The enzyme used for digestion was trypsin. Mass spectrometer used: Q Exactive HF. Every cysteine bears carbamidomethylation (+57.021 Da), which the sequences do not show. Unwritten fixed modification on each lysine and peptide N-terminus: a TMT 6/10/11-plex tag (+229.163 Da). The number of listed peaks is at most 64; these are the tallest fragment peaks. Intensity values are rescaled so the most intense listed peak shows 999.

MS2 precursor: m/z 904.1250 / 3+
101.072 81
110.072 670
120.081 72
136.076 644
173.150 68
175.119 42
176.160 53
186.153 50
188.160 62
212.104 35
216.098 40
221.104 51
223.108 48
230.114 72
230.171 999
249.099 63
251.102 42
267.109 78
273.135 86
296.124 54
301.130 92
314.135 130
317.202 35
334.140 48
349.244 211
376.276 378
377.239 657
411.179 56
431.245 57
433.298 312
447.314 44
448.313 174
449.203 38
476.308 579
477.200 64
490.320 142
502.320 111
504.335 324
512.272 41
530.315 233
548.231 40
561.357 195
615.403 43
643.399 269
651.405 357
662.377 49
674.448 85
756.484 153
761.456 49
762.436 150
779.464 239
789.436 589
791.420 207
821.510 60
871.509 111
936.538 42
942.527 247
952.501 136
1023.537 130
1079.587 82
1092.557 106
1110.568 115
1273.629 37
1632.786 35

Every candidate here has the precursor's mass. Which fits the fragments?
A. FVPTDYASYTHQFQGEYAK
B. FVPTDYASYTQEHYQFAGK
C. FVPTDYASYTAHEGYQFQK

FVPTDYASYTQEHYQFAGK, option B. Matched b and y ions per candidate: 9 for A, 14 for B and 12 for C.

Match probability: 0.99
Ion assignments: 101.072 (immonium Q), 110.072 (immonium H), 120.081 (immonium F), 136.076 (immonium Y), 212.104 (internal-TQ-H2O), 223.108 (internal-SY-CO), 230.114 (internal-TQ), 230.171 (whole tag), 249.099 (internal-EH-H2O), 251.102 (internal-SY), 267.109 (internal-EH), 273.135 (internal-HY-CO), 296.124 (internal-PTD-H2O), 301.130 (internal-HY), 314.135 (internal-PTD), 349.244 (a1), 376.276 (y1), 377.239 (b1), 433.298 (y2), 448.313 (a2), 476.308 (b2), 477.200 (internal-PTDY), 504.335 (y3), 651.405 (y4), 762.436 (y5-NH3), 779.464 (y5), 789.436 (b5), 942.527 (y6), 952.501 (b6), 1023.537 (b7), 1079.587 (y7), 1092.557 (b8-H2O), 1110.568 (b8), 1273.629 (b9)